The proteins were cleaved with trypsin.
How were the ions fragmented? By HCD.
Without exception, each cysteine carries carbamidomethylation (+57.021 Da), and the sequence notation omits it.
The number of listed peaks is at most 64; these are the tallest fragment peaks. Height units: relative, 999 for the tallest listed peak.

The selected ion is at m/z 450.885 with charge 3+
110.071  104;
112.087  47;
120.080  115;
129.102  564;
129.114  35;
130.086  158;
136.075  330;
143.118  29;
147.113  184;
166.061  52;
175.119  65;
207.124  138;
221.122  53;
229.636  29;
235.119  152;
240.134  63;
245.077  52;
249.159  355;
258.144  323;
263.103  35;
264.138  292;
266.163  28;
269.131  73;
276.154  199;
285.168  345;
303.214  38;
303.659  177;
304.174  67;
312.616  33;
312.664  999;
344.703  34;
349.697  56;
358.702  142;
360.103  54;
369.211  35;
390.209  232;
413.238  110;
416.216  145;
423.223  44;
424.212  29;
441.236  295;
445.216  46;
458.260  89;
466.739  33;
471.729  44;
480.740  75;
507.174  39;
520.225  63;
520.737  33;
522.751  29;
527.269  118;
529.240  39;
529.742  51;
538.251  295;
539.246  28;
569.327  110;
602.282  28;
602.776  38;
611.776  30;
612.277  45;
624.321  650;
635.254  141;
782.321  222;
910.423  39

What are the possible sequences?
RFHKFDEDEK
Estimated probability: 0.99

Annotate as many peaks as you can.
y1-18 at 129.102 | b4^2 at 285.168 | y2-18 at 258.144 | b3 at 441.236 | b8^2 at 538.251 | y6 at 782.321 | y2 at 276.154 | y1 at 147.113 | y1-17 at 130.086 | b6^2 at 416.216 | b5^2 at 358.702 | y5 at 635.254 | immonium F at 120.080 | a3 at 413.238 | b4 at 569.327 | immonium H at 110.071 | b7^2 at 480.740 | b2 at 304.174 | y4 at 520.225 | b5-18^2 at 349.697 | internal DED at 360.103 | b3^2 at 221.122 | internal DE at 245.077 | b8-17^2 at 529.742 | immonium R-17 at 112.087 | parent-17^3 at 445.216 | b3-18 at 423.223 | b7-18^2 at 471.729 | y7 at 910.423 | b8-18^2 at 529.240 | internal FDED at 507.174 | b9^2 at 602.776 | internal FD at 263.103 | a1 at 129.114 | b3-17 at 424.212 | internal HK at 266.163

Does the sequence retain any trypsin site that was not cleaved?
2 missed: after R1 and K4.

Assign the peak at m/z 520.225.
m/z 520.225 = y4; the last 4 residues (EDEK), charge 1+.